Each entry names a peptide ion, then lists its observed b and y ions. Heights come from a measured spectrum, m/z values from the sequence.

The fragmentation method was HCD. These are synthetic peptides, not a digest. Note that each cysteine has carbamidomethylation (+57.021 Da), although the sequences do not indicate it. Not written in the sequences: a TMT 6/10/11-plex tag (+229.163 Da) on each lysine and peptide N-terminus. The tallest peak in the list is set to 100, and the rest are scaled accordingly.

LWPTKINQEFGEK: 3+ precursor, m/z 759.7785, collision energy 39
343.254: 100 b1
376.276: 33 y1
529.334: 47 b2
542.850: 20 b5 2+
562.340: 23 y3
599.392: 8 b6 2+
656.413: 10 b7 2+
709.408: 28 y4
720.442: 9 b8 2+
727.434: 3 b4
775.951: 5 y9 2+
784.964: 11 b9 2+
826.475: 3 y10 2+
838.451: 9 y5
875.001: 37 y11 2+
966.509: 6 y6
968.041: 15 y12 2+
1080.552: 8 y7
1193.636: 4 y8

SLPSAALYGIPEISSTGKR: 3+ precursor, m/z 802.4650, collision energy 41
175.119: 15 y1
295.203: 2 y3 2+
317.202: 71 b1
389.243: 2 y5 2+
430.286: 67 b2
432.759: 2 y6 2+
489.301: 14 y7 2+
527.339: 2 b3
553.822: 2 y8 2+
589.398: 3 y3
602.348: 65 y9 2+
614.371: 19 b4
658.890: 3 y10 2+
685.408: 55 b5
687.401: 4 y11 2+
690.446: 4 y4
756.445: 100 b6
768.933: 3 y12 2+
777.478: 6 y5
864.510: 14 y6
869.529: 44 b7
977.594: 13 y7
988.554: 3 y17 2+
1032.593: 10 b8
1089.614: 25 b9
1106.637: 5 y8
1202.698: 4 b10
1203.689: 63 y9
1316.774: 2 y10
1373.795: 9 y11
1536.858: 4 y12

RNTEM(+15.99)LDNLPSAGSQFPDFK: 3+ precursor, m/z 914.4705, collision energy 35
365.706: 3 b4 2+
368.216: 12 y4 2+
376.276: 29 y1
386.271: 3 b1
439.224: 3 b5 2+
441.750: 3 y5 2+
495.766: 2 b6 2+
523.344: 56 y2
553.279: 21 b7 2+
577.806: 2 y8 2+
610.301: 32 b8 2+
638.371: 17 y3
666.843: 13 b9 2+
705.367: 6 y11 2+
715.369: 2 b10 2+
730.405: 6 b4
735.424: 100 y4
758.885: 5 b11 2+
794.404: 3 b12 2+
822.914: 4 b13 2+
877.440: 4 b5
882.492: 32 y5
930.460: 5 b15 2+
990.524: 2 b6
1003.994: 2 b16 2+
1010.551: 3 y6
1097.583: 6 y7
1105.551: 9 b7
1154.604: 12 y8
1219.594: 10 b8
1225.641: 6 y9
1312.673: 6 y10
1332.678: 8 b9
1409.726: 13 y11

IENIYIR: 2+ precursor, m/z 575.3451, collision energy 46
175.119: 61 y1
288.203: 7 y2
343.254: 22 b1
451.266: 5 y3
472.297: 45 b2
564.350: 4 y4
586.340: 100 b3
678.393: 8 y5
699.424: 19 b4
807.436: 5 y6
862.487: 3 b5

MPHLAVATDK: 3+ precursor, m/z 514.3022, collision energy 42
298.165: 100 b3 2+
354.707: 31 b4 2+
361.211: 37 b1
376.276: 34 y1
390.225: 19 b5 2+
458.263: 17 b2
491.303: 9 y2
592.350: 13 y3
595.322: 37 b3
663.387: 15 y4
708.406: 1 b4
762.456: 5 y5
779.444: 1 b5
833.493: 4 y6

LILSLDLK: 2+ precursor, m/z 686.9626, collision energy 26
343.254: 44 b1
376.276: 17 y1
456.338: 43 b2
489.360: 100 y2
569.422: 32 b3
604.387: 18 y3
656.454: 15 b4
717.471: 12 y4
769.539: 11 b5
804.503: 36 y5
884.565: 84 b6
917.587: 36 y6
997.649: 12 b7
1030.671: 32 y7

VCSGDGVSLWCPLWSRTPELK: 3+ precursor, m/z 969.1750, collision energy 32
329.239: 50 b1
376.276: 50 y1
715.455: 50 y4
748.350: 100 b5
1079.588: 100 y16 2+

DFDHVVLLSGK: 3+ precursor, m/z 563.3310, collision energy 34
372.679: 100 b4 2+
376.276: 4 y1
422.214: 74 b5 2+
433.297: 20 y2
471.748: 54 b6 2+
520.329: 46 y3
528.290: 16 b7 2+
607.292: 19 b3
633.413: 28 y4
744.351: 17 b4
746.497: 20 y5
843.420: 2 b5
845.566: 10 y6

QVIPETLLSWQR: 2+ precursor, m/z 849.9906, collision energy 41
175.119: 23 y1
303.178: 6 y2
358.229: 100 b1
457.297: 73 b2
489.257: 5 y3
570.381: 51 b3
576.289: 7 y4
689.373: 4 y5
796.477: 6 b5
802.457: 4 y6
897.524: 9 b6
903.505: 12 y7
1010.608: 4 b7
1032.547: 2 y8
1123.692: 1 b8
1129.600: 35 y9
1242.684: 9 y10
1341.753: 8 y11
1524.862: 2 b11